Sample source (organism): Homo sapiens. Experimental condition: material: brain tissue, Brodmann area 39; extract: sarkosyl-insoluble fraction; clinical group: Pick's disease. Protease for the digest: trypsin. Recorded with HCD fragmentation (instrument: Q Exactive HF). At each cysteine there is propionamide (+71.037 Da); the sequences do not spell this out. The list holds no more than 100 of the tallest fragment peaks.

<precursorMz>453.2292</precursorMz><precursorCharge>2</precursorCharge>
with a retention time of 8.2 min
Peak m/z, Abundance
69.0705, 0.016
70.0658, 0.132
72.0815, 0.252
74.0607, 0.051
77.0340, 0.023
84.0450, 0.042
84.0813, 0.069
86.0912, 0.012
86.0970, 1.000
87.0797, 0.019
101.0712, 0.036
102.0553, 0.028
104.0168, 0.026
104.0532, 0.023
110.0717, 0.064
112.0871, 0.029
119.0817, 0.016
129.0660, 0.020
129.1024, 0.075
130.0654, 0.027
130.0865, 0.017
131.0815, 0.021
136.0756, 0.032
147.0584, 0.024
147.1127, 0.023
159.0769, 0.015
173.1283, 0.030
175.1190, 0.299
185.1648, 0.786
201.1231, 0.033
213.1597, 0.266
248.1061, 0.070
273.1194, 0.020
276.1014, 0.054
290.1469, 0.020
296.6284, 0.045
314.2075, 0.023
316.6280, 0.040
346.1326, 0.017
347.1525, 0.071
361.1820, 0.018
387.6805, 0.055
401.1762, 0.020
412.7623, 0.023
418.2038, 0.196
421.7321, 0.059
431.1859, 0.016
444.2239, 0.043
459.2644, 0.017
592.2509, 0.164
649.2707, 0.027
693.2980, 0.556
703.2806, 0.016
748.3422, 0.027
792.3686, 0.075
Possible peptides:
* IVTCGADR - 0.99
Theoretical neutral mass: 904.4437 Da | Error: +0.2 ppm | Intensity explained: 82%
Interpreted peaks: [(175.1190, "y1"), (290.1469, "y2"), (361.1820, "y3"), (418.2038, "y4"), (592.2509, "y5"), (296.6284, "y5++"), (693.2980, "y6"), (347.1525, "y6++"), (792.3686, "y7"), (213.1597, "b2"), (314.2075, "b3"), (273.1194, "y2-NH3"), (401.1762, "y4-NH3"), (387.6805, "y7-H2O++"), (185.1648, "a2"), (444.2239, "precursor-H2O++"), (101.0712, "internal GA-CO"), (129.0660, "internal GA"), (173.1283, "internal VT-CO"), (201.1231, "internal VT"), (248.1061, "internal TC-CO"), (276.1014, "internal TC"), (72.0815, "imm(V)"), (74.0607, "imm(T)"), (86.0970, "imm(L/I)"), (112.0871, "imm(R-NH3)")]